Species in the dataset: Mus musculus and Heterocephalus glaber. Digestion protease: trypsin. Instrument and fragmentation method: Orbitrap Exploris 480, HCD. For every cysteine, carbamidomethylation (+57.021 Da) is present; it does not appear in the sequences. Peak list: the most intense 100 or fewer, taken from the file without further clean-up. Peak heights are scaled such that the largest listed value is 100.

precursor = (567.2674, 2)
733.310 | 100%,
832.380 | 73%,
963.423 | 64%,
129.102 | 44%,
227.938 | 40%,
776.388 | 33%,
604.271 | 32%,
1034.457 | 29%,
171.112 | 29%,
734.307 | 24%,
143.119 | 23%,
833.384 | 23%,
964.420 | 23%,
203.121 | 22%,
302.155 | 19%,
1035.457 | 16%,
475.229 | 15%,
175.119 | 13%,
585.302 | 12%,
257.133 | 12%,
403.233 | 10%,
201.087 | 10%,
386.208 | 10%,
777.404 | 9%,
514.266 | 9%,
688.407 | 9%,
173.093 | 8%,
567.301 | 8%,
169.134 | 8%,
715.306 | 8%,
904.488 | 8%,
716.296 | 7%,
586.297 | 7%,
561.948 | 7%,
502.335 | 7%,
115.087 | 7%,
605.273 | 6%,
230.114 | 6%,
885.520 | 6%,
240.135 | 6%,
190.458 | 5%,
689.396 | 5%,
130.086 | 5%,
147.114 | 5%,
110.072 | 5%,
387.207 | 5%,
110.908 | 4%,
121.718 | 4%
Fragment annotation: 175.119 is y1 +R | 475.229 is y4 +NGE | 604.271 is y5 +E | 733.310 is y6 +E | 832.380 is y7 +V | 963.423 is y8 +M | 1034.457 is y9 +A | 171.112 is b2 +VA | 302.155 is b3 +M | 715.306 is y6-18 | 716.296 is y6-17 | 143.119 is a2 | 605.273 is y5 isotope | 833.384 is y7 isotope | 964.420 is y8 isotope | 1035.457 is y9 isotope
Match: VAMVEENGER
Conf.: high
Molecular formula: C45H76N14O18S
Error: +1.7 ppm
Share of listed intensity explained: 57%
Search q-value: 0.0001
From protein: NudC domain-containing protein 3 (Nudcd3, Q8R1N4)
Stretches of unproven order: N7-E9